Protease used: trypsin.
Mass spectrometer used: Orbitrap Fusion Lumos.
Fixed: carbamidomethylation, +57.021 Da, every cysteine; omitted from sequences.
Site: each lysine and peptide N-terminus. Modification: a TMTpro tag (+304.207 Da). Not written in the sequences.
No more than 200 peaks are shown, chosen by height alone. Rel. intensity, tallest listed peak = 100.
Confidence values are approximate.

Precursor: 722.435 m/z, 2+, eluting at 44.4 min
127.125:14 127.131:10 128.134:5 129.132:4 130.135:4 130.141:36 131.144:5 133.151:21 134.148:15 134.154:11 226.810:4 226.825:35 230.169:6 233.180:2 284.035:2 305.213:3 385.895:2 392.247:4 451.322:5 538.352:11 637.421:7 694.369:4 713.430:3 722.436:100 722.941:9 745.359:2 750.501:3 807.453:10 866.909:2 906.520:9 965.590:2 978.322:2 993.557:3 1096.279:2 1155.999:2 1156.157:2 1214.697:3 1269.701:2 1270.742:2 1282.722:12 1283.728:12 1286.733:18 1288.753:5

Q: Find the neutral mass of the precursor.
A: Using (m/z − 1.00728) × 2, the mass is 1442.855 Da.

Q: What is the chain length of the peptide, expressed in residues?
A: Peptide length = 8 residues.

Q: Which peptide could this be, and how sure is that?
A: SSSQIVSK, probability 99%

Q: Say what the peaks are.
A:
prec(2+) 722.436
reporter ion 130.141
reporter ion 133.151
reporter ion 134.148
reporter ion 127.125
reporter ion 134.154
y2 538.352
b5 807.453
reporter ion 127.131
b6 906.520
prec(2+)+i 722.941
y3 637.421
reporter ion 128.134
reporter ion 131.144
y1 451.322
reporter ion 129.132
reporter ion 130.135
b1 392.247
b4 694.369
b7 993.557
prec-18(2+) 713.430
y4 750.501
cleaved tag 305.213
y6 965.590

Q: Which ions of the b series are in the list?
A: b1, b4, b5, b6 and b7.

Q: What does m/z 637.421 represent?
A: What appears at m/z 637.421 is y3, namely the last 3 residues (VSK), charge 1+.

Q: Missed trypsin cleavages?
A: None present.